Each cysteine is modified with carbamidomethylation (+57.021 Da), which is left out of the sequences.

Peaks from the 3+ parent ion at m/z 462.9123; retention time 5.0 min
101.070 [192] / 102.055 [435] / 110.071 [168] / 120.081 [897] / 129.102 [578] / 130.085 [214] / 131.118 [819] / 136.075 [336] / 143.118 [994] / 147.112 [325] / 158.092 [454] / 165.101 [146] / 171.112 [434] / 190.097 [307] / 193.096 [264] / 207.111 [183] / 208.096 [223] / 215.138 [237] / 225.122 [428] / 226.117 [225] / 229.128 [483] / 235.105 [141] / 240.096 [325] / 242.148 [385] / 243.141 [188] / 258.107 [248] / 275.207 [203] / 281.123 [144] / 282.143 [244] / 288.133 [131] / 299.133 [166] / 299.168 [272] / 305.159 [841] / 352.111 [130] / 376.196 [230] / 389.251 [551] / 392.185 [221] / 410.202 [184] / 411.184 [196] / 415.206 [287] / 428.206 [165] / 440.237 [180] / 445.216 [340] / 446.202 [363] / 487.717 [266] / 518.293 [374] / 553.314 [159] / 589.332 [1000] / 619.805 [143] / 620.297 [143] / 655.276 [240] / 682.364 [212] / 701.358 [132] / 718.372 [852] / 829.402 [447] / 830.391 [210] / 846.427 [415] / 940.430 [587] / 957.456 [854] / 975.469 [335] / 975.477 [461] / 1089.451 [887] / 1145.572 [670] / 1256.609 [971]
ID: LQGLEQEAENKK 99%
Calculated mass: 1385.7151 Da | Bonds covered: 10 of 11 | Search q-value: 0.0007
Assigned peaks: 101.070 -> Imm-Q, 102.055 -> Imm-E, 129.102 -> y1-H2O+, 130.085 -> y1-NH3+, 147.112 -> y1+, 225.122 -> b2-NH3+, 242.148 -> b2+, 275.207 -> y2+, 282.143 -> b3-NH3+, 299.168 -> b3+, 389.251 -> y3+, 415.206 -> y7-NH3++, 518.293 -> y4+, 589.332 -> y5+, 718.372 -> y6+, 829.402 -> y7-NH3+, 846.427 -> y7+, 957.456 -> y8-H2O+, 975.477 -> y8+, 1145.572 -> y10+, 1256.609 -> y11-NH3+

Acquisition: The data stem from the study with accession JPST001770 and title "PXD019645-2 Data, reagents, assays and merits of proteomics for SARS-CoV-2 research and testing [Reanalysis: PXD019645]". The digestion used trypsin. Spectra from Orbitrap Fusion Lumos.